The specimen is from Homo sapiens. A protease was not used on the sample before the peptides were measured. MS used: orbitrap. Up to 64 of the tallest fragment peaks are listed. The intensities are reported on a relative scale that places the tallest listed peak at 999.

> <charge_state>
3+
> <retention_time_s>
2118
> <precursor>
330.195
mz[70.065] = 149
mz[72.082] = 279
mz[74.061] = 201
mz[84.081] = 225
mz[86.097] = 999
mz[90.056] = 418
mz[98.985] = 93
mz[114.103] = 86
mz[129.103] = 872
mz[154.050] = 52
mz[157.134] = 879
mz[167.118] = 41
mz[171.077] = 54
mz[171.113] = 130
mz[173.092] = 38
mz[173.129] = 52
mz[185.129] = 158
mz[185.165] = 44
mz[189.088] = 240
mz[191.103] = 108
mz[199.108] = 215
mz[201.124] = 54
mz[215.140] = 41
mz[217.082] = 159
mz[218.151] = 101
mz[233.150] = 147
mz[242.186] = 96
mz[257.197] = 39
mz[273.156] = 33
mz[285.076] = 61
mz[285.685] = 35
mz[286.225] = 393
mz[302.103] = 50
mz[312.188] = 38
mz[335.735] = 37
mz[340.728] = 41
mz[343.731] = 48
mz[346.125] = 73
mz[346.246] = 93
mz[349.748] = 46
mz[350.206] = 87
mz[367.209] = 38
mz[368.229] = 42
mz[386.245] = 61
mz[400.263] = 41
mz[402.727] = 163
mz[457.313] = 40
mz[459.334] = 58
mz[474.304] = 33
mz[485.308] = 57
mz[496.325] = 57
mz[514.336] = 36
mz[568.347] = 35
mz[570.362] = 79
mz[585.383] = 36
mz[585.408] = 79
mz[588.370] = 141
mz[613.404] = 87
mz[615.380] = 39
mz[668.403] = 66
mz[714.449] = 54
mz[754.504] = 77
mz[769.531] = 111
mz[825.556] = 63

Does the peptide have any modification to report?
No.

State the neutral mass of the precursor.
987.563 Da, calculated as (m/z − 1.00728) × 3.

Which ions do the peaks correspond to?
90.056 -> y1 +A, 218.151 -> y2 +K, 346.246 -> y3 +K, 459.334 -> y4 +I, 588.370 -> y5 +E, 402.727 -> y7 2+ +SE, 185.129 -> b2 +AL, 201.124 -> y2-NH3, 570.362 -> y5-H2O, 285.685 -> y5-H2O 2+, 350.206 -> y6-H2O 2+, 167.118 -> b2-H2O, 157.134 -> a2, 346.125 -> SEE internal, 84.081 -> immonium K-NH3, 86.097 -> immonium L/I

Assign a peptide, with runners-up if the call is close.
  ALSEEIKKA [0.99]